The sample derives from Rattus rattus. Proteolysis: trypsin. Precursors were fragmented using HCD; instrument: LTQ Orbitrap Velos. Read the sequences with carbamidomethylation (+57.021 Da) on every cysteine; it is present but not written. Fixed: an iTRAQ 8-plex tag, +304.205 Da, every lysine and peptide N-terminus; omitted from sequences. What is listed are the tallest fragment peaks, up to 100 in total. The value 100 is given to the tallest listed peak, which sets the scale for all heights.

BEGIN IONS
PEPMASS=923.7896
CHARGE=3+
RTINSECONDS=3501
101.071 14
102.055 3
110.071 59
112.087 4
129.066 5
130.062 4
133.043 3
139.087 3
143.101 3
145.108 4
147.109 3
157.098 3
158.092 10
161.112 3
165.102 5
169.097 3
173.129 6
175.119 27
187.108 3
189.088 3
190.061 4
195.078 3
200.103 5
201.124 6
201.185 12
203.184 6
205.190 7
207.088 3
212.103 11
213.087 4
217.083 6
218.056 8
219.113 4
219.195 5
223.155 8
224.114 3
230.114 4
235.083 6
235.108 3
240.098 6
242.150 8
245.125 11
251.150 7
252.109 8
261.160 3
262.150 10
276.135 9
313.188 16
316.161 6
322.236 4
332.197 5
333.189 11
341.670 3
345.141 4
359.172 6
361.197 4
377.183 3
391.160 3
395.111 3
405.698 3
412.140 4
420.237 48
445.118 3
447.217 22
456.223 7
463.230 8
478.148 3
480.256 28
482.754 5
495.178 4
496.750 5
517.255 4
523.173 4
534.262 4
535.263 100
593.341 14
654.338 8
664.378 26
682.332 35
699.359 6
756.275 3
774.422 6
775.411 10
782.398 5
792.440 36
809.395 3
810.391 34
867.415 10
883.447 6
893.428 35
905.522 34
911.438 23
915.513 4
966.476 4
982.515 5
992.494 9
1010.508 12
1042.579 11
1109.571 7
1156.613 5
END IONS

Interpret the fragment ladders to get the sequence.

The precursor's neutral mass is 2768.347 Da, given m/z 923.7896 and charge 3+.

y series (read from the C-terminus; start 19.018, water plus a proton):
y1 175.119: +156.101 = R
y2 262.150: +87.031 = S
y3 333.189: +71.039 = A
y4 480.256: +147.067 = F
y5 593.341: +113.085 = L/I
y6 664.378: +71.037 = A
y7 792.440: +128.062 = Q
y8 905.522: +113.082 = L/I
y9 1042.579: +137.057 = H
y10 1156.613: +114.034 = N
From the last y ion to the intact peptide (MH+): 1612.74 = a gap (residues unknown)

The b-ion series, read from the N-terminus, with a start of 1.007 (one proton):
b1 420.237: +419.230 = D with the terminal +304.21
b2 535.263: +115.026 = D
b3 682.332: +147.069 = F
b4 810.391: +128.059 = Q
b5 911.438: +101.047 = T
b6 1010.508: +99.070 = V
b7 1109.571: +99.063 = V

From b 1109.571, y 1156.613 and the neutral mass: 504.18 = a gap (residues unknown)

What the steps support is DDFQTVV[504.18]NHLQALFASR; they leave the rest open. Read L as L or I.

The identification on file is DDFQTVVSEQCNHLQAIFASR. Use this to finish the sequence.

504.18 Da is SEQC(cam), whose residues add up to 504.164.
Total: 2768.349 Da calculated, 2768.347 Da from the precursor.

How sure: secure
Assigned peaks: y1+ = 175.119, y2+ = 262.150, y3+ = 333.189, y4+ = 480.256, y5+ = 593.341, y6+ = 664.378, y7+ = 792.440, y8+ = 905.522, y9+ = 1042.579, y10+ = 1156.613, b1+ = 420.237, b2+ = 535.263, b3+ = 682.332, b4+ = 810.391, b5+ = 911.438, b6+ = 1010.508, b7+ = 1109.571, y1-NH3+ = 158.092, y2-NH3+ = 245.125, y3-NH3+ = 316.161, y4-NH3+ = 463.230, y7-H2O+ = 774.422, y7-NH3+ = 775.411, b2-H2O+ = 517.255, b5-H2O+ = 893.428, b6-H2O+ = 992.494, a3+ = 654.338, a4+ = 782.398, a5+ = 883.447, a6+ = 982.515, internal-VS-H2O = 169.097, internal-TV-CO = 173.129, internal-VS = 187.108, internal-SE-CO = 189.088, internal-QA = 200.103, internal-TV = 201.124, internal-QT-H2O = 212.103, internal-SE = 217.083, internal-FA = 219.113, internal-HL-CO = 223.155, internal-NH-CO = 224.114, internal-QT = 230.114, internal-LQ = 242.150, internal-HL = 251.150, internal-NH = 252.109, internal-IF = 261.160, internal-FQ = 276.135, internal-LQA = 313.188, internal-AIF = 332.197, internal-SEQ = 345.141, internal-FQT-H2O = 359.172, internal-FQT = 377.183, internal-DFQ = 391.160, internal-CNH = 412.140, immonium Q = 101.071, immonium E = 102.055, immonium H = 110.071, immonium R-NH3 = 112.087, immonium C(cam) = 133.043